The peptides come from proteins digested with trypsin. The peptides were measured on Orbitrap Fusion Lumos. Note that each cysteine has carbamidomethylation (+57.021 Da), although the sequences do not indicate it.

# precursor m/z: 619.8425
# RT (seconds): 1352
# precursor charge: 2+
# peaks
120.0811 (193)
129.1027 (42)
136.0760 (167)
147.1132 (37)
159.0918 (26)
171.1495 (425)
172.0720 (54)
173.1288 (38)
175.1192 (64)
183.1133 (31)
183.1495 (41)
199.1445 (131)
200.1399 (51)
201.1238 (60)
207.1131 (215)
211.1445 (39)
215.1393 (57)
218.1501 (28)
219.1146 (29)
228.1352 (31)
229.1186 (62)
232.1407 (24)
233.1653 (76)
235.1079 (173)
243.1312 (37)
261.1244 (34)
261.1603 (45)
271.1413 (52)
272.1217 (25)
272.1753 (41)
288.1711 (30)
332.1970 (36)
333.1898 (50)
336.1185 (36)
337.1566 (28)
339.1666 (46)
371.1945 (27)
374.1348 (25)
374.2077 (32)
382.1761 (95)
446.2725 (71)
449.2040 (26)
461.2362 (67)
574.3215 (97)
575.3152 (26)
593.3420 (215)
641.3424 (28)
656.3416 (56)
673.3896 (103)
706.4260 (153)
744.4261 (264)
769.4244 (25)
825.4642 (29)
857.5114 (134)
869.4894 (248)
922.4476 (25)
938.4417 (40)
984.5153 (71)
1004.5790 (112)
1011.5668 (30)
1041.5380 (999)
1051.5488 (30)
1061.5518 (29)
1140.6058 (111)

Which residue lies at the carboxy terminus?
That is lysine (K).

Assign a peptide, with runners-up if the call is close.
1. AYFLAVINEAK: 99%

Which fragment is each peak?
147.1132 = y1 +K, 218.1501 = y2 +A, 461.2362 = y4 +NE, 574.3215 = y5 +I, 673.3896 = y6 +V, 744.4261 = y7 +A, 857.5114 = y8 +L, 1004.5790 = y9 +F, 235.1079 = b2 +AY, 382.1761 = b3 +F, 129.1027 = y1-H2O, 200.1399 = y2-H2O, 201.1238 = y2-NH3, 575.3152 = y10-H2O^2, 207.1131 = a2, 332.1970 = int. FLA, 120.0811 = F immonium, 136.0760 = Y immonium
Probable second peptide in the scan: VVGDYLFLTGR [z=2] - 175.1192 = y1, 199.1445 = b2, 232.1407 = y2, 333.1898 = y3, 371.1945 = b4, 446.2725 = y4, 593.3420 = y5, 706.4260 = y6, 869.4894 = y7, 984.5153 = y8, 1041.5380 = y9, 1140.6058 = y10